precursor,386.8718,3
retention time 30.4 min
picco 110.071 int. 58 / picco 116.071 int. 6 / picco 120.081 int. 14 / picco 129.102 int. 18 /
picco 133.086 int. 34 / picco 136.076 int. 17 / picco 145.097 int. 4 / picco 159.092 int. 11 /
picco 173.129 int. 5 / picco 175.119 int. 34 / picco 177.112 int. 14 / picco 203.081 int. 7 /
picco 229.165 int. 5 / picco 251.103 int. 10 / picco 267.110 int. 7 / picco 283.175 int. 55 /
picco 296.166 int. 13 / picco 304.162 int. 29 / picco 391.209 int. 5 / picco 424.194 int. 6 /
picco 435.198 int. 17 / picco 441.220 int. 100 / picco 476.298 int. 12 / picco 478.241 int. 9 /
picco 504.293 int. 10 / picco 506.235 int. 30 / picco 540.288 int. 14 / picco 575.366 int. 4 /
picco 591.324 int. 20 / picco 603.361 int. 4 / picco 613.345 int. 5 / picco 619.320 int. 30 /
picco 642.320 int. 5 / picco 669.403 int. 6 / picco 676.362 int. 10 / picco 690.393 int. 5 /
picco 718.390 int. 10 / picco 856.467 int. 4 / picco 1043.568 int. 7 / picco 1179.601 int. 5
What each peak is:
- immonium H, 110.071
- immonium Y, 136.076
- y1, 175.119
- a2, 251.103
- int HE, 267.110
- y2, 304.162
- int YRA, 391.209
- y3-NH3, 424.194
- b3, 435.198
- y3, 441.220
- a4, 478.241
- int YRAL, 504.293
- b4, 506.235
- y4, 540.288
- a5, 591.324
- b5, 619.320
- a6, 690.393
- b6, 718.390
- y8, 1043.568
Leading candidate: DYRALVHER
P(correct): 99%
Elemental formula: C50H79N17O15; Theoretical neutral mass: 1157.5942 Da; Mass error: -0.5 ppm; Matched intensity: 63%; Bonds covered: 7 of 8; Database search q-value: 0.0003; Organism: Homo sapiens

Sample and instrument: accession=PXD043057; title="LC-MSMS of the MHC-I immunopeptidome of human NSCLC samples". Sample source (organism): Homo sapiens. No protease step here; the peptides were measured undigested. Acquired on orbitrap.